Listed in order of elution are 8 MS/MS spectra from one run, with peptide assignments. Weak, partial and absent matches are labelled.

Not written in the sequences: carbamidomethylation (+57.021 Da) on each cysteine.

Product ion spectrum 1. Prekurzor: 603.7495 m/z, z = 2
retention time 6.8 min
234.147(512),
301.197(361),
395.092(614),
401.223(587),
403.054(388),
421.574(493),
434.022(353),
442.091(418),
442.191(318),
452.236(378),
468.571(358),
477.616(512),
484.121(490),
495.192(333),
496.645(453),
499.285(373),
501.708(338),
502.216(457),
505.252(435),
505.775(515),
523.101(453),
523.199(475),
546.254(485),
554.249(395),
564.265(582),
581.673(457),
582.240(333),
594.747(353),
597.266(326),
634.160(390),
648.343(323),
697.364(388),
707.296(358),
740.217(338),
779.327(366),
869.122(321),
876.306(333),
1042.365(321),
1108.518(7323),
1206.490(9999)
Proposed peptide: ARS[+79.9663]QSVS[+79.9663]PSK
Probability correct: 75%
Could also be: ARSQS[+79.9663]VS[+79.9663]PSK - 10%
Same sequence; the site is what is uncertain.
Taxon: Homo sapiens
Interpreted peaks under the best match:
1206.49  parent
234.15  y2
523.20  b4
499.29  y5-H3PO4
594.75  parent-H2O^2+
876.31  b7
597.27  y5
1042.37  b9-H2O

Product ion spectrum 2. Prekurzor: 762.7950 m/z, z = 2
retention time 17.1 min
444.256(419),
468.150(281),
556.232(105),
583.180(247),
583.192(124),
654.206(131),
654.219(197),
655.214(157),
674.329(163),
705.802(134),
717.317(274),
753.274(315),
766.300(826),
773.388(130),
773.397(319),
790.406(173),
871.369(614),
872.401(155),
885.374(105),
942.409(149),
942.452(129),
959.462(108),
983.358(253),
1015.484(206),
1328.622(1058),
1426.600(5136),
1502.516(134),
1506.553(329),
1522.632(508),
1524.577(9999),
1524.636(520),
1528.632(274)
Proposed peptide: KGS[+79.9663]DDAPYS[+79.9663]PTAR
Probability correct: 90%
Could also be: none
Formula: C57H91N17O28P2 | Calculated mass: 1523.5695 Da | Bonds covered: 4 of 12 | Taxon: Homo sapiens
Interpreted peaks:
1524.58  parent
871.37  y7
444.26  y4
773.40  y7-H3PO4
468.15  b4
983.36  b9-H3PO4
583.18  b5
654.22  b6
942.41  y8
959.46  y9-H3PO4
556.23  b6-H3PO4

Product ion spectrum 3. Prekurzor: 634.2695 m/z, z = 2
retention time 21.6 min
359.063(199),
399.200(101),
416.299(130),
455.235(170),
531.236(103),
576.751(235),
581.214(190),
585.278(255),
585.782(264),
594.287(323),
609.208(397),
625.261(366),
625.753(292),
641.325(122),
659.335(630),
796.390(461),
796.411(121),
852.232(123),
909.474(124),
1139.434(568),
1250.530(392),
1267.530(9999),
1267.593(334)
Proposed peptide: DY[+79.9663]LHY[+79.9663]IRK
Probability correct: 99%
Could also be: none
Formula: C52H80N14O19P2 | Calculated mass: 1266.5199 Da | Bonds covered: 5 of 7 | Taxon: Homo sapiens
Interpreted peaks:
1267.53  parent
659.34  y4
796.39  y5
609.21  b4
625.26  parent-H2O^2+
625.75  parent-NH3^2+
585.78  parent-H3PO4^2+ iso1
585.28  parent-H3PO4^2+
576.75  y7^2+
359.06  b2
581.21  a4
455.24  y6^2+
416.30  y3
909.47  y6
852.23  b5

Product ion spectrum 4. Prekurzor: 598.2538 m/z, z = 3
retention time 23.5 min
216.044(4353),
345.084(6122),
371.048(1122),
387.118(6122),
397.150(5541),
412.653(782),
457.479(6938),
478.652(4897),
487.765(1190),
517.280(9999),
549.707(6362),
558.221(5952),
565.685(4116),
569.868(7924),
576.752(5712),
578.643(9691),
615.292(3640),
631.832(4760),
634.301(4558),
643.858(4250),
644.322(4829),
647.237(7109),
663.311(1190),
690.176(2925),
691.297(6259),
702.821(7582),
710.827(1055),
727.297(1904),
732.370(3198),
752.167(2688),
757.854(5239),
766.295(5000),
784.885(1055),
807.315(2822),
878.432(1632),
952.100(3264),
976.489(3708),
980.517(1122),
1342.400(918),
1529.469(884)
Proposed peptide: YEDS[+79.9663]DKPFVDSPASR
Probability correct: 70%
Could also be: Y[+79.9663]EDSDKPFVDSPASR - 15%
Same sequence; the site is what is uncertain.
Taxon: Homo sapiens
Interpreted peaks under the best match:
517.28  y5
766.30  b13^2+
644.32  y12-H3PO4^2+
690.18  b5
878.43  y8

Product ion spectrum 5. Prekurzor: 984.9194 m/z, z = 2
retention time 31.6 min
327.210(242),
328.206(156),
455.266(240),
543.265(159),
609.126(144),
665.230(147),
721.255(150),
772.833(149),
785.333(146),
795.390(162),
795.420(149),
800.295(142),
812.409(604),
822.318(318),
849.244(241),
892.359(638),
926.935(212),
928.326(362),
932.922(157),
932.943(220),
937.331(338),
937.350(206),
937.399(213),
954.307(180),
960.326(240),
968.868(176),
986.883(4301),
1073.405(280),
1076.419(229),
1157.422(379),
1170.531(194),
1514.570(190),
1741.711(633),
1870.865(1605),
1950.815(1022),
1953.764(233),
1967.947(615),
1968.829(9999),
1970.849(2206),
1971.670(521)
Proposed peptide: NLVGALDEGDGESAAGS[+79.9663]GGGR
Probability correct: 80%
Could also be: NLVGALDEGDGES[+79.9663]AAGSGGGR - 10%
Same sequence; the site is what is uncertain.
Taxon: Homo sapiens
Interpreted peaks under the best match:
1968.83  parent
1741.71  y19
812.41  b8
1157.42  y13
455.27  b5
1170.53  b12
1514.57  y16
795.39  b8-NH3
543.27  y7-H3PO4
772.83  y18-H3PO4^2+

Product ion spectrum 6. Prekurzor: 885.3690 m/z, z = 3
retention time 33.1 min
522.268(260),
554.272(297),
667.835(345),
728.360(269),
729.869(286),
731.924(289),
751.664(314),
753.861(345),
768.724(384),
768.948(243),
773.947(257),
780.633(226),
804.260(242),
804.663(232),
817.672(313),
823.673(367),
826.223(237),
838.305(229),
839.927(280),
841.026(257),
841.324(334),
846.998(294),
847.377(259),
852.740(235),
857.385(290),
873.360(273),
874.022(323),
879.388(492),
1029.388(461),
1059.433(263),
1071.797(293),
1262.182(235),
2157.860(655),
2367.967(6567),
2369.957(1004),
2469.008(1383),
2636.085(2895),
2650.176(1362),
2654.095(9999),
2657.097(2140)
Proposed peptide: GQTPLTEGSEDLDGHS[+79.9663]DPEESFAR
Probability correct: 15%
Could also be: GQTPLTEGSEDLDGHSDPEES[+79.9663]FAR - 15%; GQT[+79.9663]PLTEGSEDLDGHSDPEESFAR - 10%
Same sequence; the site is what is uncertain.
Interpreted peaks under the best match:
2654.10  parent
2367.97  y21
2469.01  y22
2157.86  y19
823.67  y22^3+

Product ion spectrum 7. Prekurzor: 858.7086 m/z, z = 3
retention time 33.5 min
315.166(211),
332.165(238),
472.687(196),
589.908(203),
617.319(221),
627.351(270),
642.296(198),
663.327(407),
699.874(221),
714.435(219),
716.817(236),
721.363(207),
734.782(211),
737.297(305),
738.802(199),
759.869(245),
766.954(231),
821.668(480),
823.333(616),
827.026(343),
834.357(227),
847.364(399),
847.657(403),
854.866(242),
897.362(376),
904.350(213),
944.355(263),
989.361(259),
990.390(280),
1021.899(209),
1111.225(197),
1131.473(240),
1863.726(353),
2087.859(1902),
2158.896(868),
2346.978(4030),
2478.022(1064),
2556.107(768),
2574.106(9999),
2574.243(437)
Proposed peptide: VQSTAFFSGDQASTDKEEDY[+79.9663]IR
Probability correct: 90%
Could also be: none
Formula: C107H161N28O44P | Calculated mass: 2573.0959 Da | Bonds covered: 6 of 21 | Taxon: Homo sapiens
Interpreted peaks:
2574.11  parent
2346.98  y20
2087.86  y17
2158.90  y18
897.36  y15^2+
904.35  y6
315.17  b3

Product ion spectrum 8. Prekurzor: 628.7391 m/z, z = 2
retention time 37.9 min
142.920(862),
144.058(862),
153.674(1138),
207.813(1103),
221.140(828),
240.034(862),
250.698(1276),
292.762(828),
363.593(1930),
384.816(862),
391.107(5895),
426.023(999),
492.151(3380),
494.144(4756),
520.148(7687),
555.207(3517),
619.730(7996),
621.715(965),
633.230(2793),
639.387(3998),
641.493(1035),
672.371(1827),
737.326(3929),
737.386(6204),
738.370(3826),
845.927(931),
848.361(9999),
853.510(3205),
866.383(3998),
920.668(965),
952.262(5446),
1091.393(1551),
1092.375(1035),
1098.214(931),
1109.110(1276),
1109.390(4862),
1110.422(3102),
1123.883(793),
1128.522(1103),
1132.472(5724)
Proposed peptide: FY[+79.9663]EFY[+79.9663]LSK
Probability correct: 90%
Could also be: none
Formula: C56H75N9O20P2 | Calculated mass: 1255.4604 Da | Bonds covered: 3 of 7 | Taxon: Homo sapiens
Interpreted peaks:
848.36  y6-H2O
619.73  parent-H2O^2+
520.15  b3
391.11  b2
1109.39  y7
866.38  y6
737.33  y5
555.21  y7^2+
492.15  a3
633.23  internal EFY[+79.9663]L
1091.39  y7-H2O
1092.38  y7-NH3

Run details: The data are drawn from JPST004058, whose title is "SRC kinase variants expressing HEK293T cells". Derived from Homo sapiens. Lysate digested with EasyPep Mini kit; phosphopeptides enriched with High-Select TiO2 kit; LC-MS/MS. The sample: strain: HEK293T; material: cell lysate; extract: TiO2 phosphopeptide enrichment. Protease used: trypsin.